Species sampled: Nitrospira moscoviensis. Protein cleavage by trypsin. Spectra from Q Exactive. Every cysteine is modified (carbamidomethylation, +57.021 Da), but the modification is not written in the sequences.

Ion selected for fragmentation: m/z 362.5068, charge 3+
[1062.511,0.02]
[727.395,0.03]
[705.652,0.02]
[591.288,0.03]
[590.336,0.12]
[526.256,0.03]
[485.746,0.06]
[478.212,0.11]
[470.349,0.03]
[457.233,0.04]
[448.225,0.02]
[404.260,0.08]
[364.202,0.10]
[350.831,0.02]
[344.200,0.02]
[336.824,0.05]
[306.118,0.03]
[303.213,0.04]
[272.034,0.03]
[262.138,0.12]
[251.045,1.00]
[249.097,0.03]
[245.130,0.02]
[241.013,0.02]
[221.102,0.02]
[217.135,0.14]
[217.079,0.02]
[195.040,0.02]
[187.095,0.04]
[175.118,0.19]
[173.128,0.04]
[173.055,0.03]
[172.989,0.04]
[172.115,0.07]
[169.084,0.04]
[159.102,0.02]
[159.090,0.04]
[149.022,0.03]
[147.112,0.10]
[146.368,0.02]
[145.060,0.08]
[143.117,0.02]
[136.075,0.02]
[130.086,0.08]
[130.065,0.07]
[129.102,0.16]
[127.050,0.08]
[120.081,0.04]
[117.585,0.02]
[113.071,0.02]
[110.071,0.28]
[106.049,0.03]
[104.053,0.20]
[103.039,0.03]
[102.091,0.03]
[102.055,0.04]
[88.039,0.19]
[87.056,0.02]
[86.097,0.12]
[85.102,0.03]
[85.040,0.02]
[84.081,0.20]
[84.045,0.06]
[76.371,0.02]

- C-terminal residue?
  The residue is arginine (R).

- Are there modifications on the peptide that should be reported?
  None to report.

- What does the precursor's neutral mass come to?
  Mass (neutral) 1084.499 Da, computed as (m/z − 1.00728) × 3.

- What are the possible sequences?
  - DGGEHWTKR	0.99

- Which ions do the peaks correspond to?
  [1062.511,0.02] [n/a]
[727.395,0.03] [y5]
[705.652,0.02] [n/a]
[591.288,0.03] [n/a]
[590.336,0.12] [y4]
[526.256,0.03] [n/a]
[485.746,0.06] [y8++]
[478.212,0.11] [n/a]
[470.349,0.03] [n/a]
[457.233,0.04] [y7++]
[448.225,0.02] [y7-H2O++]
[404.260,0.08] [y3]
[364.202,0.10] [y5++]
[350.831,0.02] [n/a]
[344.200,0.02] [n/a]
[336.824,0.05] [n/a]
[306.118,0.03] [n/a]
[303.213,0.04] [y2]
[272.034,0.03] [n/a]
[262.138,0.12] [n/a]
[251.045,1.00] [n/a]
[249.097,0.03] [n/a]
[245.130,0.02] [n/a]
[241.013,0.02] [n/a]
[221.102,0.02] [n/a]
[217.135,0.14] [n/a]
[217.079,0.02] [n/a]
[195.040,0.02] [n/a]
[187.095,0.04] [n/a]
[175.118,0.19] [y1]
[173.128,0.04] [n/a]
[173.055,0.03] [b2]
[172.989,0.04] [n/a]
[172.115,0.07] [n/a]
[169.084,0.04] [n/a]
[159.102,0.02] [n/a]
[159.090,0.04] [W immonium]
[149.022,0.03] [n/a]
[147.112,0.10] [n/a]
[146.368,0.02] [n/a]
[145.060,0.08] [a2]
[143.117,0.02] [n/a]
[136.075,0.02] [n/a]
[130.086,0.08] [n/a]
[130.065,0.07] [n/a]
[129.102,0.16] [n/a]
[127.050,0.08] [n/a]
[120.081,0.04] [n/a]
[117.585,0.02] [n/a]
[113.071,0.02] [n/a]
[110.071,0.28] [H immonium]
[106.049,0.03] [n/a]
[104.053,0.20] [n/a]
[103.039,0.03] [n/a]
[102.091,0.03] [n/a]
[102.055,0.04] [E immonium]
[88.039,0.19] [a1]
[87.056,0.02] [n/a]
[86.097,0.12] [n/a]
[85.102,0.03] [n/a]
[85.040,0.02] [n/a]
[84.081,0.20] [K-NH3 immonium]
[84.045,0.06] [E-H2O immonium]
[76.371,0.02] [n/a]

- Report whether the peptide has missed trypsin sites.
  Cleavage was missed after K8, for a total of 1.

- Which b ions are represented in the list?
  b2.

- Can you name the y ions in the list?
  y1, y2, y3, y4, y5, y7 and y8.